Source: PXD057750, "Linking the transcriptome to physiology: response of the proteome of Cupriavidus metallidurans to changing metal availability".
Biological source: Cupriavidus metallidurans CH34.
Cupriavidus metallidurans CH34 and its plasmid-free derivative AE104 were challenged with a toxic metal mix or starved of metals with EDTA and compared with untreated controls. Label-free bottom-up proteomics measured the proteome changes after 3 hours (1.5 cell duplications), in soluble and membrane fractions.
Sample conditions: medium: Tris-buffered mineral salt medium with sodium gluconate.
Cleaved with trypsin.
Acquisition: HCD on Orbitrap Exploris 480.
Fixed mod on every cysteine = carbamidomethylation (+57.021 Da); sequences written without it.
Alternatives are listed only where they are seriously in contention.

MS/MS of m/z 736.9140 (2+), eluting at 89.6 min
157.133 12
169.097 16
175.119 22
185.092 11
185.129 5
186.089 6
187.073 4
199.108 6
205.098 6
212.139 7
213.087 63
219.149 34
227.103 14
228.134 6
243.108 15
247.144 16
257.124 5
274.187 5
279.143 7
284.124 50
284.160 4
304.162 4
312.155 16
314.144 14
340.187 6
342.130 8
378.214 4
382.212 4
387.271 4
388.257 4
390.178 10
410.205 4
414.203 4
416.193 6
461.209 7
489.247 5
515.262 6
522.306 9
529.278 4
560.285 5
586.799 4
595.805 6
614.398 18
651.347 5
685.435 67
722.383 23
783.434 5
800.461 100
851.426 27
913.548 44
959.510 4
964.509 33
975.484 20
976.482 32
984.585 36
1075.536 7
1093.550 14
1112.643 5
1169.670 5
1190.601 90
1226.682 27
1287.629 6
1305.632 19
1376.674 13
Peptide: VFGGQAIN(deam)AGGIIVR
Match confidence: 0.99
PTMs: deamidation on N8
Chemical formula: C66H109N19O19
Theoretical neutral mass: 1471.8147 Da
Error: -0.9 ppm
Cleavages seen: 11 of 14
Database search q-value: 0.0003
Fragment matches:
157.133 12 n/a
169.097 16 n/a
175.119 22 y1
185.092 11 n/a
185.129 5 n/a
186.089 6 int. AGG
187.073 4 n/a
199.108 6 n/a
205.098 6 n/a
212.139 7 n/a
213.087 63 n/a
219.149 34 a2
227.103 14 n/a
228.134 6 int. GGI
243.108 15 int. GGQ
247.144 16 b2
257.124 5 int. GQA
274.187 5 y2
279.143 7 n/a
284.124 50 n/a
284.160 4 n/a
304.162 4 b3
312.155 16 n/a
314.144 14 int. GGQA
340.187 6 n/a
342.130 8 n/a
378.214 4 n/a
382.212 4 n/a
387.271 4 y3
388.257 4 n/a
390.178 10 int. FGGQ
410.205 4 n/a
414.203 4 n/a
416.193 6 n/a
461.209 7 n/a
489.247 5 b5
515.262 6 n/a
522.306 9 n/a
529.278 4 n/a
560.285 5 b6
586.799 4 n/a
595.805 6 n/a
614.398 18 y6
651.347 5 n/a
685.435 67 y7
722.383 23 n/a
783.434 5 y8-NH3
800.461 100 y8
851.426 27 n/a
913.548 44 y9
959.510 4 n/a
964.509 33 n/a
975.484 20 n/a
976.482 32 n/a
984.585 36 y10
1075.536 7 n/a
1093.550 14 n/a
1112.643 5 y11
1169.670 5 y12
1190.601 90 n/a
1226.682 27 y13
1287.629 6 n/a
1305.632 19 n/a
1376.674 13 n/a